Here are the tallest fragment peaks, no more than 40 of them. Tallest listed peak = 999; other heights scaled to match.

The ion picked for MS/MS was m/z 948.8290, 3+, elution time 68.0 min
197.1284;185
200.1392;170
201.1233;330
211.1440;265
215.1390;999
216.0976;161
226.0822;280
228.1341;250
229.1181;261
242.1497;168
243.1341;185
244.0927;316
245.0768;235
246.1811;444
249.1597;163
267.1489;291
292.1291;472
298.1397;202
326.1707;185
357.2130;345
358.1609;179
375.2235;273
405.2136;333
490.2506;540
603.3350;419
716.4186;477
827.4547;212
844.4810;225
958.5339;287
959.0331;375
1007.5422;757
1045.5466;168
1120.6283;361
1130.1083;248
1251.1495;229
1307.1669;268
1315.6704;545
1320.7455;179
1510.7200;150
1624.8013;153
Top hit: TIENENLDLRYYSIIYQLIDEVK (99%)
Monoisotopic mass: 2843.4593 Da
Precursor mass error: +2.1 ppm
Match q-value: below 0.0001
Protein: Translation initiation factor IF-2 (infB, B6ENE2)
Location: 758-780
Species: Aliivibrio salmonicida
Neutral mass: 2843.465 Da
Peak identities: 197.1284 b2-H2O; 200.1392 int(NL-CO); 201.1233 int(SI); 215.1390 b2; 216.0976 int(EN-CO); 226.0822 int(EN-H2O); 228.1341 int(NL); 229.1181 int(LD); 242.1497 int(QL); 243.1341 int(IE); 244.0927 int(EN); 245.0768 int(DE); 246.1811 y2; 292.1291 int(YQ); 326.1707 b3-H2O; 357.2130 y3-H2O; 358.1609 int(IDE); 375.2235 y3; 405.2136 int(IYQ); 490.2506 y4; 603.3350 y5; 716.4186 y6; 827.4547 y7-NH3; 844.4810 y7; 958.5339 y15++; 959.0331 y15++ isotope; 1007.5422 y8; 1120.6283 y9; 1251.1495 y20++; 1307.1669 y21-NH3++; 1315.6704 y21++; 1320.7455 y11

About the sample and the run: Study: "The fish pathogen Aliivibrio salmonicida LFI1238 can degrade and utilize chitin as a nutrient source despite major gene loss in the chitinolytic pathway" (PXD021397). Species sampled: Aliivibrio salmonicida LFI1238. Protein cleavage by trypsin. These are HCD spectra acquired on Q Exactive.